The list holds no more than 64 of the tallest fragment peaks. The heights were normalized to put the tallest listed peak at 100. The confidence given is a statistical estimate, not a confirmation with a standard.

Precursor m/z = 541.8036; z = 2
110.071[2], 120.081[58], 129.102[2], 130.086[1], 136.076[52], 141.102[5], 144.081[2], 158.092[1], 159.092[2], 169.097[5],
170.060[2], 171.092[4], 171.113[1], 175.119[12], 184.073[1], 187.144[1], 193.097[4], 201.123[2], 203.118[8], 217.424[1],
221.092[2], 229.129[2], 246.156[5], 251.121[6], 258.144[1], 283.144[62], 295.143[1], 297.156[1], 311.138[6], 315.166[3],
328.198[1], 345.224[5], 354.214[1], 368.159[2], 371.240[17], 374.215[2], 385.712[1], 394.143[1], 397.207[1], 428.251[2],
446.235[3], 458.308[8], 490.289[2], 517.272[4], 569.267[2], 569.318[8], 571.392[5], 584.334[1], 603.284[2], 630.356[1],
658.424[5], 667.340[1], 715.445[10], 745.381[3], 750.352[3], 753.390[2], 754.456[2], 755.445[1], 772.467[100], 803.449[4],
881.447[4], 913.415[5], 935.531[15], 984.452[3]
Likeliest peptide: FYGGSLIVAR
Assignment confidence: 0.99
Other contenders: none found
Chemical formula: C51H79N13O13; Calculated monoisotopic mass: 1081.5920 Da; Error: +0.6 ppm; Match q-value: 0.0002; Protein match: Aconitate hydratase, mitochondrial (A0A0F7STB4); Protein's organism: Phaffia rhodozyma; Precursor neutral mass: 1081.593 Da; Stretches of unproven order: none
Matched peaks: 175.119 = y(1)+; 246.156 = y(2)+; 345.224 = y(3)+; 458.308 = y(4)+; 571.392 = y(5)+; 658.424 = y(6)+; 715.445 = y(7)+; 772.467 = y(8)+; 935.531 = y(9)+; 311.138 = b(2)+; 368.159 = b(3)+; 158.092 = y(1)-NH3+; 229.129 = y(2)-NH3+; 328.198 = y(3)-NH3+; 754.456 = y(8)-H2O+; 755.445 = y(8)-NH3+; 283.144 = a(2)+; 171.113 = internal VA; 193.097 = internal YG-CO; 201.123 = internal SL; 221.092 = internal YG; 258.144 = internal GSL; 315.166 = internal GGSL; 120.081 = imm F; 136.076 = imm Y

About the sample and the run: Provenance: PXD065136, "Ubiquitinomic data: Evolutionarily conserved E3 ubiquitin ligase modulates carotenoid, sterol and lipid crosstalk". In terms of species, the sample is from Phaffia rhodozyma. Proteins were subjected to digestion with trypsin. The fragmentation method was HCD, and the measurements were made on Q Exactive HF-X.